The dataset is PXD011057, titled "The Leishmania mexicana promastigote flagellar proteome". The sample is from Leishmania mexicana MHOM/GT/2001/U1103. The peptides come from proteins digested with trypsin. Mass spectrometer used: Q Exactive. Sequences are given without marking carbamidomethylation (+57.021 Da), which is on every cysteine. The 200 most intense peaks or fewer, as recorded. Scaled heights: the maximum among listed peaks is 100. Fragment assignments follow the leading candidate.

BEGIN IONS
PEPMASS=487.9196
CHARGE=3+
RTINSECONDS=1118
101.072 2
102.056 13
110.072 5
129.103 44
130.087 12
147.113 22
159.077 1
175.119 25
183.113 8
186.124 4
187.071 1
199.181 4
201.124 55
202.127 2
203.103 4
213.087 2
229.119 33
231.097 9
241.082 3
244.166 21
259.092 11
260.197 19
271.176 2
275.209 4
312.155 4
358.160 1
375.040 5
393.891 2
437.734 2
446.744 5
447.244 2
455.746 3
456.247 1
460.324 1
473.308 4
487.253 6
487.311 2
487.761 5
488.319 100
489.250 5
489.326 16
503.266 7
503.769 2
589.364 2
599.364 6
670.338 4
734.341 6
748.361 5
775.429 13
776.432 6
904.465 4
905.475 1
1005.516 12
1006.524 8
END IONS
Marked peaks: imm. E = 102.056, y_1-H2O = 129.103, y_1-NH3 = 130.087, y_1 = 147.113, EG-CO internal = 159.077, GK internal = 186.124, EG internal = 187.071, a_2 = 201.124, a_2 isotope = 202.127, TE-CO internal = 203.103, TE-H2O internal = 213.087, b_2 = 229.119, TE internal = 231.097, EE-H2O internal = 241.082, EE internal = 259.092, y_2 = 275.209, b_3 = 358.160, y_4 = 460.324, y_9++ = 503.266, y_9++ isotope = 503.769, y_5 = 589.364, y_7 = 775.429, y_7 isotope = 776.432, y_8 = 904.465, y_8 isotope = 905.475, y_9 = 1005.516, y_9 isotope = 1006.524
Peptide: VEEVTEGEEGKKK
Confidence: near certain
PTMs: none; Formula: C61H104N16O25; Theoretical neutral mass: 1460.7359 Da; Precursor mass error: +0.8 ppm; Backbone bonds with an ion: 9 of 12; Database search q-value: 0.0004; Source protein: Heat shock protein 83-1 (LMXM_32_0312, E9B3L2); Measured neutral mass: 1460.737 Da